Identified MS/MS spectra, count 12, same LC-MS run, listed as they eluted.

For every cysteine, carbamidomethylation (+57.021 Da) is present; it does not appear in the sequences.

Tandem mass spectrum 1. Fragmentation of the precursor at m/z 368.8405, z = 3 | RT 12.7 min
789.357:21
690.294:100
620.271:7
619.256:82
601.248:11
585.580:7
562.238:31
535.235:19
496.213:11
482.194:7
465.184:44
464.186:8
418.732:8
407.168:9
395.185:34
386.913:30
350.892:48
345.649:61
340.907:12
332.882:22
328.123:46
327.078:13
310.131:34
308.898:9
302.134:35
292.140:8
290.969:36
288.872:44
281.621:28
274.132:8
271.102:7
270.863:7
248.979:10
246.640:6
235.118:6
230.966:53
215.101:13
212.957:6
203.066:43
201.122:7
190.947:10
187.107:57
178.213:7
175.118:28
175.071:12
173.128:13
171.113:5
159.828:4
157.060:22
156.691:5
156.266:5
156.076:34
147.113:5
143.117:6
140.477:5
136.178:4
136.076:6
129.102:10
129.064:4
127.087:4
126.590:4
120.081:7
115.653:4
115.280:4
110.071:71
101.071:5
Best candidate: ISDVAGPHGDH
How sure: very strong, 99%
Other candidates: none in contention
Fragment ions:
690.294  y7
619.256  y6
110.071  immonium H
345.649  y7^2+
187.107  internal DV-CO
328.123  y3
465.184  y4
203.066  internal SD
302.134  y9^3+
310.131  y6^2+
156.076  y1
395.185  y8^2+
562.238  y5
281.621  y5^2+
789.357  y8
215.101  internal DV
173.128  a2
175.071  internal SD-CO
496.213  y10^2+
601.248  y6-H2O
407.168  internal PHGD
292.140  internal GPH
201.122  b2
271.102  y2
235.118  internal PH
143.117  internal VA-CO
171.113  internal VA
101.071  internal AG-CO
129.064  internal AG

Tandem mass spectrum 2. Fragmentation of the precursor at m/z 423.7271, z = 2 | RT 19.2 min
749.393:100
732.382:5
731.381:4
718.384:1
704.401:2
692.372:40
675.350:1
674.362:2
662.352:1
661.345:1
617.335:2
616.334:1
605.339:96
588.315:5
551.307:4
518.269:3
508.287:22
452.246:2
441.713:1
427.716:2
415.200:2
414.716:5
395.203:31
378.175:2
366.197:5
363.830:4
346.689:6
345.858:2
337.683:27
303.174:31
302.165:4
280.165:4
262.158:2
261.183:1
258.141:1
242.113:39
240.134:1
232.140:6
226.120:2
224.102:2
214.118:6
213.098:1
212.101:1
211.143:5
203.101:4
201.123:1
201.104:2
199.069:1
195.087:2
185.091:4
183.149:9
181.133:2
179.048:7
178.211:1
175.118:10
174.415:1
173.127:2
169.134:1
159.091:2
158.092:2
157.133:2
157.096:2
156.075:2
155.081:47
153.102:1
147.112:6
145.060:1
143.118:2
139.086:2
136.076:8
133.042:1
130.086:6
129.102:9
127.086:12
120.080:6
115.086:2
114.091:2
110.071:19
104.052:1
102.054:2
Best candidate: PGSPIYGR
How sure: very strong, 99%
Other candidates: none in contention
Fragment ions:
749.393  y7
605.339  y5
155.081  b2
692.372  y6
242.113  b3
303.174  y5^2+
395.203  y3
337.683  y6-H2O^2+
508.287  y4
127.086  a2
175.118  y1
183.149  internal PI-CO
136.076  immonium Y
232.140  y2
346.689  y6^2+
214.118  a3
366.197  y7-H2O^2+
588.315  y5-NH3
414.716  precursor-H2O^2+
211.143  internal PI
731.381  y7-H2O
185.091  internal SP
378.175  y3-NH3
674.362  y6-H2O
158.092  y1-NH3
157.096  internal SP-CO
224.102  b3-H2O
452.246  b5
675.350  y6-NH3
145.060  internal GS

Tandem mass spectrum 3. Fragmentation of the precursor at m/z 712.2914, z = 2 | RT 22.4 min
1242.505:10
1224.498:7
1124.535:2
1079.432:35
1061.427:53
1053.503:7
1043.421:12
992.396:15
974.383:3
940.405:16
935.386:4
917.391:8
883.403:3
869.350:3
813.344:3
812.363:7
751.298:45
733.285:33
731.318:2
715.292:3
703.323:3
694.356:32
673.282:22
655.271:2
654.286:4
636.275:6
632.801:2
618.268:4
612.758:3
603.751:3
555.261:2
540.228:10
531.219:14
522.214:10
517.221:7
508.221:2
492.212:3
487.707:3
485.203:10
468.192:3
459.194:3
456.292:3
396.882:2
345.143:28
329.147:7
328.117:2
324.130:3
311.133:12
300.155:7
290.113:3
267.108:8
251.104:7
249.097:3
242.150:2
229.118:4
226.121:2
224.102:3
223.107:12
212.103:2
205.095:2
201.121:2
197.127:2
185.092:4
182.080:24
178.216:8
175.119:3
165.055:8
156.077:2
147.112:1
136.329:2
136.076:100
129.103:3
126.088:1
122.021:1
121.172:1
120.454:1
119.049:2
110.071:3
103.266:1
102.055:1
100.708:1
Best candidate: EHGPNTDPSGSYY
How sure: very strong, 99%
Other candidates: none in contention
Fragment ions:
136.076  immonium Y
1061.427  b11-H2O
751.298  b7
1079.432  b11
733.285  b7-H2O
345.143  y2
182.080  y1
673.282  y6
992.396  b10
531.219  b11-H2O^2+
223.107  internal SY-CO
540.228  b11^2+
1242.505  b12
267.108  b2
917.391  b9-H2O
517.221  b5-H2O
251.104  internal SY
329.147  internal PSGS
1224.498  b12-H2O
636.275  b6
935.386  b9
185.092  internal PS
618.268  b6-H2O
487.707  b10-H2O^2+
249.097  b2-H2O
110.071  immonium H
459.194  b9-H2O^2+
492.212  internal PSGSY
974.383  b10-H2O
612.758  b12-H2O^2+
468.192  b9^2+
324.130  b3
655.271  y6-H2O
212.103  internal PN
102.055  a1

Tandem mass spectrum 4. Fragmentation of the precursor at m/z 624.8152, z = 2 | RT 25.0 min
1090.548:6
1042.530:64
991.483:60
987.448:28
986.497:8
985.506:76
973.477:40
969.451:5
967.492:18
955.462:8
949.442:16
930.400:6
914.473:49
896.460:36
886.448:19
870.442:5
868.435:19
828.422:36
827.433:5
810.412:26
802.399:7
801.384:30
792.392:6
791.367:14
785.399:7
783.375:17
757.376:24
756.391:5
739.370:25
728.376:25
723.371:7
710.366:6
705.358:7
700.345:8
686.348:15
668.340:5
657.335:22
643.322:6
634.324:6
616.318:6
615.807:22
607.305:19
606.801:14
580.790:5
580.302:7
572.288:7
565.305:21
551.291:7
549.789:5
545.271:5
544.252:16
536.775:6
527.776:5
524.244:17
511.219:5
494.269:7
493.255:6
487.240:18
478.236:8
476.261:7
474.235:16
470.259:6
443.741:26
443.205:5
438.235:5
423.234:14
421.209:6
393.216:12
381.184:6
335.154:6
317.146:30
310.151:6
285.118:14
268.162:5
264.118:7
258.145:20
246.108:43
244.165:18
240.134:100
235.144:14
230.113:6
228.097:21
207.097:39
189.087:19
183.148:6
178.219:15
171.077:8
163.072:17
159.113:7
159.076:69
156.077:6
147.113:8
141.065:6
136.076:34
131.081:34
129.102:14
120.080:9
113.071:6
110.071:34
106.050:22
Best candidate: ASVYAAHTLAGTS
How sure: very strong, 99%
Other candidates: none in contention
Fragment ions:
240.134  b3-H2O
985.506  b10
159.076  b2
1042.530  b11
991.483  y10
914.473  b9
246.108  y3-H2O
973.477  y10-H2O
207.097  y2
828.422  y9
896.460  b9-H2O
136.076  immonium Y
131.081  a2
110.071  immonium H
801.384  b8
317.146  y4-H2O
810.412  y9-H2O
739.370  y8-H2O
757.376  y8
106.050  y1
615.807  precursor-H2O^2+
258.145  b3
189.087  y2-H2O
967.492  b10-H2O
487.240  y10-H2O^2+
783.375  b8-H2O
474.235  b5-H2O
686.348  y7
423.234  internal AHTL
393.216  a4
700.345  b7
986.497  b10 M+1
264.118  y3
802.399  b8 M+1
572.288  b12^2+
230.113  internal AGT
536.775  y11-H2O^2+
310.151  internal AHT
493.255  b10^2+
335.154  y4
616.318  precursor-H2O^2+ M+1
1090.548  y11
421.209  b4
381.184  internal AAHT
141.065  b2-H2O
545.271  b6-H2O
668.340  y7-H2O
443.205  internal YAAH

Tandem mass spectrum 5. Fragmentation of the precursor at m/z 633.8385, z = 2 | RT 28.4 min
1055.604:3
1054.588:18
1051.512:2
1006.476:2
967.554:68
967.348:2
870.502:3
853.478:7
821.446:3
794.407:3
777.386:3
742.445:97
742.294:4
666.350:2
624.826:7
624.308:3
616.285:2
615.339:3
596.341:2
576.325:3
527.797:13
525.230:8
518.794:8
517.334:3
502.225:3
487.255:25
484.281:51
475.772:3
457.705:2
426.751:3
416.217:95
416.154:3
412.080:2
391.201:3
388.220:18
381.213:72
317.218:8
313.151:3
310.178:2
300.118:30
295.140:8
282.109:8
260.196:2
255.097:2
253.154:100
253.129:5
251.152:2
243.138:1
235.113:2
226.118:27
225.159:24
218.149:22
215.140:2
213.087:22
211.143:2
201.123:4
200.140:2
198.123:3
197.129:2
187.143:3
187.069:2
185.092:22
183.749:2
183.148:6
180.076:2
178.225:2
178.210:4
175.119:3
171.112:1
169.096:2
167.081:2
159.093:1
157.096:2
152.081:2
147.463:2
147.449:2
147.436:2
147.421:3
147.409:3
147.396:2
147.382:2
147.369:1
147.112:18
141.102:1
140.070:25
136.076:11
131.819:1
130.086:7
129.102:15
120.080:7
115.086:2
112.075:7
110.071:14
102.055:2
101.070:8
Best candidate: DPSPQPQSLGLK
How sure: very strong, 99%
Other candidates: none in contention
Fragment ions:
742.445  y7
967.554  y9
484.281  y9^2+
300.118  b3
185.092  a2
213.087  b2
147.112  y1
1054.588  y10
129.102  y1-H2O
527.797  y10^2+
525.230  b5
317.218  y3
295.140  internal SPQ-H2O
282.109  b3-H2O
518.794  y10-H2O^2+
101.070  immonium Q
624.826  precursor-H2O^2+
853.478  y8-NH3
130.086  y1-NH3
517.334  y5
313.151  internal SPQ
870.502  y8
576.325  y11^2+
1055.604  y10 M+1
426.751  y8-H2O^2+
475.772  y9-NH3^2+
596.341  internal PQSLGL
260.196  y2

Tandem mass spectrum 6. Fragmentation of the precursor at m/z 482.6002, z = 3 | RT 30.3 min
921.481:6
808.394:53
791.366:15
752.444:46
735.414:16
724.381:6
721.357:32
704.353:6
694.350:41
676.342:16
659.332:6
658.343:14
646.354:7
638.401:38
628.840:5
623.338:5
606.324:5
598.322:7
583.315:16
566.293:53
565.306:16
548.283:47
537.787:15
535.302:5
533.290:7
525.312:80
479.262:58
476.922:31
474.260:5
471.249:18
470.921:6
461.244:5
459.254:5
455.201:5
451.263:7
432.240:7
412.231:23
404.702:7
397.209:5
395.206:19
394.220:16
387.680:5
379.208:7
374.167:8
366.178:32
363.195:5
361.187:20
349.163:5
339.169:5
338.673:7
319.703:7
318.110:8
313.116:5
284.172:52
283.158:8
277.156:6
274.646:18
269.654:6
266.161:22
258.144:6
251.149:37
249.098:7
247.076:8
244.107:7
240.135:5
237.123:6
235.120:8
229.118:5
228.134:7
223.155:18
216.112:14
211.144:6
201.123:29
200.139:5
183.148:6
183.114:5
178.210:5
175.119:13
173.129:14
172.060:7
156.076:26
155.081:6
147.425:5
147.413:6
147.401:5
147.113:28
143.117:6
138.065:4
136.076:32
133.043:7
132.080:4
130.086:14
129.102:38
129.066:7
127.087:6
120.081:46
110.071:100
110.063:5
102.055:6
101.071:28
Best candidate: HLDLSQNLLQHK
How sure: very strong, 99%
Other candidates: none in contention
Fragment ions:
110.071  immonium H
525.312  y4
479.262  b4
808.394  b7
566.293  b5
284.172  y2
548.283  b5-H2O
752.444  y6
694.350  b6
638.401  y5
129.102  y1-H2O
251.149  b2
366.178  b3
476.922  precursor-NH3^3+
201.123  internal LS
147.113  y1
101.071  immonium Q
412.231  y3
266.161  y2-H2O
395.206  y3-NH3
274.646  b5-H2O^2+
223.155  a2
394.220  y3-H2O
676.342  b6-H2O
735.414  y6-NH3
791.366  b7-NH3
130.086  y1-NH3
173.129  internal LS-CO
646.354  y11-NH3^2+
404.702  b7^2+
338.673  b6-H2O^2+
319.703  y5^2+
379.208  internal LQH
598.322  y10^2+
432.240  y7-NH3^2+
451.263  a4
228.134  internal NL
921.481  b8
200.139  internal NL-CO
240.135  b4^2+
339.169  b6-NH3^2+
229.118  internal LD
461.244  b8^2+
183.114  internal LS-H2O

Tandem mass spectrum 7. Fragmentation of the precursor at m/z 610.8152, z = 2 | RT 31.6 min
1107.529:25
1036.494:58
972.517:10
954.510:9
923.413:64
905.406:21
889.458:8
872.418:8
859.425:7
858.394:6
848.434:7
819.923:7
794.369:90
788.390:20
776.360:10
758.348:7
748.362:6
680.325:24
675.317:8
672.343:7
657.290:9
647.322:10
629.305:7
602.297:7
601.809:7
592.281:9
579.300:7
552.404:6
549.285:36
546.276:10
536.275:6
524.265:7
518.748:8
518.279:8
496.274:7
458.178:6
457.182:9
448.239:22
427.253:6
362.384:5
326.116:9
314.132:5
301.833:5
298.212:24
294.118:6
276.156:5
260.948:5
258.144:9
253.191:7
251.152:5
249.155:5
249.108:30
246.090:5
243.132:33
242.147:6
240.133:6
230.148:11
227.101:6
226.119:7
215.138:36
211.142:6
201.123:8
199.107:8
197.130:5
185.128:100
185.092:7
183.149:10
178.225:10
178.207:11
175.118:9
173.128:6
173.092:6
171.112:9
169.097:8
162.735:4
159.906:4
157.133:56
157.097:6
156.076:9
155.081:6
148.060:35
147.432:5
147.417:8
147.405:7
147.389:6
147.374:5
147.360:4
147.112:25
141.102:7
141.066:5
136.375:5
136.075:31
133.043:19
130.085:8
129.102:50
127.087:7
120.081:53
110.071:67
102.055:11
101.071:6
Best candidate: LALENMTKATE
How sure: very strong, 99%
Other candidates: none in contention
Fragment ions:
185.128  b2
794.369  y7
923.413  y8
1036.494  y9
157.133  a2
549.285  y5
215.138  internal LE-CO
148.060  y1
243.132  internal LE
249.108  y2
1107.529  y10
298.212  b3
680.325  y6
448.239  y4
905.406  y8-H2O
230.148  internal TK
102.055  immonium E
776.360  y7-H2O
972.517  b9
954.510  b9-H2O
518.748  y9^2+
601.809  precursor-H2O^2+
524.265  b5-NH3
672.343  b6
602.297  precursor-NH3^2+
427.253  b4
173.092  internal AT
155.081  internal AT-H2O
246.090  internal NM

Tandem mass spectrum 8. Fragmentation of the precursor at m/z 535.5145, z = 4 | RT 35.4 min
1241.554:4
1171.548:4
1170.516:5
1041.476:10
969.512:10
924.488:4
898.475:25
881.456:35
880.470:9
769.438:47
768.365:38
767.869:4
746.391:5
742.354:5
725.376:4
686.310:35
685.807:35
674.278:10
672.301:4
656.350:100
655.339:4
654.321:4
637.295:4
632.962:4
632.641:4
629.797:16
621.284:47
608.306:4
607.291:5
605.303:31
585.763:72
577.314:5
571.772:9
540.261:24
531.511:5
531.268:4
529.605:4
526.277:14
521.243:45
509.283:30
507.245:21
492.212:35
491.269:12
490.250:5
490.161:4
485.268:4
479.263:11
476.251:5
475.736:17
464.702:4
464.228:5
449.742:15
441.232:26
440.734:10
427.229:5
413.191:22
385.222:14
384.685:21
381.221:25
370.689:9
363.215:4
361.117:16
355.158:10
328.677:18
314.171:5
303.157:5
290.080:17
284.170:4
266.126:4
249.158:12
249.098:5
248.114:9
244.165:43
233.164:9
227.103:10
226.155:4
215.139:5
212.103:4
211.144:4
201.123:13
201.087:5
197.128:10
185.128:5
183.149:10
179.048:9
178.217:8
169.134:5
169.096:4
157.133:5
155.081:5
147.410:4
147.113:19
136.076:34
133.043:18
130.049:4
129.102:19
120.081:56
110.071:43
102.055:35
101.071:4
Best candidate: PEQHIYICEAELFQHPK
How sure: very strong, 99%
Other candidates: none in contention
Fragment ions:
656.350  y5
585.763  b9^2+
120.081  immonium F
621.284  b10^2+
769.438  y6
521.243  b8^2+
244.165  y2
110.071  immonium H
768.365  b6
686.310  b11^2+ M+1
492.212  b4
685.807  b11^2+
881.456  b7
102.055  immonium E
136.076  immonium Y
605.303  b5
509.283  y4
441.232  b7^2+
898.475  y7
381.221  y3
413.191  internal FQH
384.685  b6^2+
147.113  y1
129.102  y1-H2O
133.043  immonium C(cam)
328.677  y5^2+
290.080  internal CE
361.117  internal CEA
629.797  y10^2+
449.742  y7^2+
385.222  y6^2+
526.277  internal LFQH
491.269  y4-H2O
1041.476  b8
440.734  y7-H2O^2+
969.512  y8
355.158  b3
227.103  b2
880.470  y7-H2O
464.228  a4
303.157  b5^2+
201.087  internal EA
577.314  a5
314.171  internal AEL
742.354  b12^2+
1170.516  b9
476.251  y8-H2O^2+
490.161  internal CEAE
1241.554  b10
363.215  y3-H2O
632.641  b15^3+
485.268  y8^2+
101.071  immonium Q
767.869  y12^2+
226.155  y2-H2O
266.126  internal QH

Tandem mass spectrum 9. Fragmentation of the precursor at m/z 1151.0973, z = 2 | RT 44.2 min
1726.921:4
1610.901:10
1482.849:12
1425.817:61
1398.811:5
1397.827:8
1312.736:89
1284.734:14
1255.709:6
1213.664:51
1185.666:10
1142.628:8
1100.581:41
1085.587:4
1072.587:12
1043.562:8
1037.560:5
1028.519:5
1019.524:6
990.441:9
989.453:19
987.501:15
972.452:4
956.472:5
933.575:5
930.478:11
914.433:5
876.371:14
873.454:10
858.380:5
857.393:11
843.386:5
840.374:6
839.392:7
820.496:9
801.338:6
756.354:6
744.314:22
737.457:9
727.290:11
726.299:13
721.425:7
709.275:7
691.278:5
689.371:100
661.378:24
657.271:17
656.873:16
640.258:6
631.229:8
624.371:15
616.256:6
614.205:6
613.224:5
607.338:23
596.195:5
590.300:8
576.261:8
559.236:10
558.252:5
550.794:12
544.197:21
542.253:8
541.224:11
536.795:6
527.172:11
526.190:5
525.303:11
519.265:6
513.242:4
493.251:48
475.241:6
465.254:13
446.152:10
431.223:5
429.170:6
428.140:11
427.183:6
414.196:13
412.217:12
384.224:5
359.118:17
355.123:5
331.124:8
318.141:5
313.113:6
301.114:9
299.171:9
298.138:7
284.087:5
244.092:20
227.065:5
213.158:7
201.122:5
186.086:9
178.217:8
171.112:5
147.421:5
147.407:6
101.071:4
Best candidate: GLGAGHPVPSGGILVLGQDQDSLGG
How sure: very strong, 99%
Other candidates: none in contention
Fragment ions:
689.371  b8
1312.736  b15
1425.817  b16
1213.664  b14
493.251  b6
1100.581  b13
661.378  a8
607.338  b14^2+
244.092  internal QD
989.453  y10
359.118  internal DQD
656.873  b15^2+
987.501  b12
876.371  y9
1284.734  a15
465.254  a6
414.196  internal LGQD
412.217  internal PSGGI
550.794  b13^2+
1482.849  b17
1072.587  a13
930.478  b11
525.303  internal PSGGIL
1610.901  b18
873.454  b10
1185.666  a14
446.152  internal DQDS
559.236  y6-NH3
186.086  internal GQ
301.114  internal GQD
990.441  y10 M+1
299.171  b4
1397.827  a16
590.300  b7
331.124  internal QDS
576.261  y6
213.158  internal LV
801.338  y8-H2O
475.241  b6-H2O
313.113  internal QDS-H2O
429.170  internal GQDQ
1019.524  b22-H2O^2+
1398.811  a16 M+1
201.122  internal SL
558.252  y6-H2O
171.112  b2
1028.519  b22^2+
101.071  immonium Q

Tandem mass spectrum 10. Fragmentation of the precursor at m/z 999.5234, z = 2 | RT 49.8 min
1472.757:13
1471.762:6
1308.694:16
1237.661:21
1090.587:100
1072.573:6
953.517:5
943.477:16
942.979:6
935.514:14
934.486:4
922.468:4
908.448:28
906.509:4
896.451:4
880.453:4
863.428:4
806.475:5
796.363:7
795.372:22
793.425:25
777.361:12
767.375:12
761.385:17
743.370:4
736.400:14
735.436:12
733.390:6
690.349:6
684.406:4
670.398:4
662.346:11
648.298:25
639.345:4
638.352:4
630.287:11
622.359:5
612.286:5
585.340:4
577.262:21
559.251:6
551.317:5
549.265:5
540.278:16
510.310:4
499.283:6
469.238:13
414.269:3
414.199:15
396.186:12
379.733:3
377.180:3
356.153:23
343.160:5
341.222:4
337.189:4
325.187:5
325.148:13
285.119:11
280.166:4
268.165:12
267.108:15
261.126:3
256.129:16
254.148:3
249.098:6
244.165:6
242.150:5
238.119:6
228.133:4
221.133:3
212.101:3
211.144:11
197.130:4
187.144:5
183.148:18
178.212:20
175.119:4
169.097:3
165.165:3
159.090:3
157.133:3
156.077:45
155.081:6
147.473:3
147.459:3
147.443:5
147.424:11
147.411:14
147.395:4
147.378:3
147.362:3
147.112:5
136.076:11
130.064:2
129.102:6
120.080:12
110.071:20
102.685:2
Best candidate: IPGTSAYAFPSLGPVALAEH
How sure: very strong, 99%
Other candidates: none in contention
Fragment ions:
1090.587  y11
156.077  y1
908.448  b9
793.425  y8
356.153  y3
577.262  internal PGTSAY
1237.661  y12
110.071  immonium H
183.148  a2
761.385  b8
256.129  internal PGT
540.278  y5
1308.694  y13
267.108  y2-H2O
414.199  internal PGTSA
736.400  y7
469.238  y4
120.080  immonium F
268.165  b3
662.346  a7
285.119  y2
211.144  b2
136.076  immonium Y
690.349  b7
733.390  a8
1072.573  y11-H2O
155.081  internal PG
942.979  y19^2+
238.119  internal PGT-H2O
1471.762  y14
325.187  internal GPVA
343.160  internal PGTS
551.317  internal PSLGPV
906.509  y9
639.345  y6
743.370  b8-H2O
197.130  internal PV
880.453  a9
254.148  internal GPV

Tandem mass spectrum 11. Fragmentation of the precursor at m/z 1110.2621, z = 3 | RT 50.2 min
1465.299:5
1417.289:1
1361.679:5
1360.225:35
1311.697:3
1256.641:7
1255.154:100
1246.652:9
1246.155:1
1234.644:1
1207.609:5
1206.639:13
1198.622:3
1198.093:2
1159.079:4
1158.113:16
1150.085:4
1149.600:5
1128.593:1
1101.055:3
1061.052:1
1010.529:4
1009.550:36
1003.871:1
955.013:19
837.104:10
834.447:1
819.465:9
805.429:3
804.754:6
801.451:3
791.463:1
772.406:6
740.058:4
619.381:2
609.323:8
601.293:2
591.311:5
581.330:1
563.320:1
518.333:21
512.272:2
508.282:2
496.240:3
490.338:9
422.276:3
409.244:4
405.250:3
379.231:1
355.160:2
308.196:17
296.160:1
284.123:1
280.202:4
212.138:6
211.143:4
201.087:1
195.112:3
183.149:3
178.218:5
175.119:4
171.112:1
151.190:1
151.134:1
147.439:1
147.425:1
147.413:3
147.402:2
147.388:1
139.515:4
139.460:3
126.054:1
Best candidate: AETPPLPIPPPPPDIQPLERYWAAHQQLR selected as M+1
How sure: strong, 90%
Other candidates: none in contention
Fragment ions:
1255.154  y21^2+
1009.550  y26^3+
1360.225  y23^2+
518.333  internal PPLPI
955.013  y15^2+
308.196  internal PPL
1158.113  y19^2+
1206.639  y20^2+
819.465  b8
1246.652  y21-NH3^2+
609.323  b6
1149.600  y19-NH3^2+
591.311  b6-H2O
1465.299  y25^2+
409.244  internal TPPL
211.143  internal PL
1150.085  y19-NH3^2+ M+1
175.119  y1
183.149  internal PL-CO
195.112  internal PP
405.250  internal PPLP
801.451  b8-H2O
1101.055  y18-NH3^2+
1311.697  y22^2+
496.240  b5
601.293  internal PPPPPD
791.463  a8
1061.052  y17^2+
1246.155  y21-H2O^2+
296.160  internal TPP
284.123  b3-H2O
581.330  a6
834.447  y13^2+
201.087  b2

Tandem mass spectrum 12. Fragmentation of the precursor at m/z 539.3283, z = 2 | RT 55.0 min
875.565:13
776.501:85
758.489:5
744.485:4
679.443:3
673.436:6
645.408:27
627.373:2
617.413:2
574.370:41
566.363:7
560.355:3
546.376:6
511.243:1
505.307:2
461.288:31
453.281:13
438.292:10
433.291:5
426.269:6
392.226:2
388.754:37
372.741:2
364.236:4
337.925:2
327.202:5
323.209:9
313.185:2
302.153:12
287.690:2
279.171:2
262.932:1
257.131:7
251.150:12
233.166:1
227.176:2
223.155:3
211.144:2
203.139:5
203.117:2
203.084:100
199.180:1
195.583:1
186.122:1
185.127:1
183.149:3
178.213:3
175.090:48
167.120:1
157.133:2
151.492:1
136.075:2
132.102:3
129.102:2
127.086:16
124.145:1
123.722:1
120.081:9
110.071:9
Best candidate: AMVPLLHIAL
How sure: very strong, 99%
Other candidates: none in contention
Fragment ions:
203.084  b2
776.501  y7
175.090  a2
574.370  internal PLLHI
388.754  y7^2+
461.288  internal PLLH
645.408  internal PLLHIA
453.281  y4
875.565  y8
302.153  b3
251.150  internal LH
438.292  y8^2+
110.071  immonium H
566.363  y5
203.139  y2
364.236  internal LLH
679.443  y6
132.102  y1
223.155  internal LH-CO
183.149  internal PL-CO
227.176  internal LL
211.144  internal PL
185.127  y2-H2O
199.180  internal LL-CO

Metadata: The sample: run type: standard; material: synthetic tryptic peptide pool. Precursors were fragmented using HCD; instrument: Orbitrap Fusion ETD. The sample consists of synthetic peptides.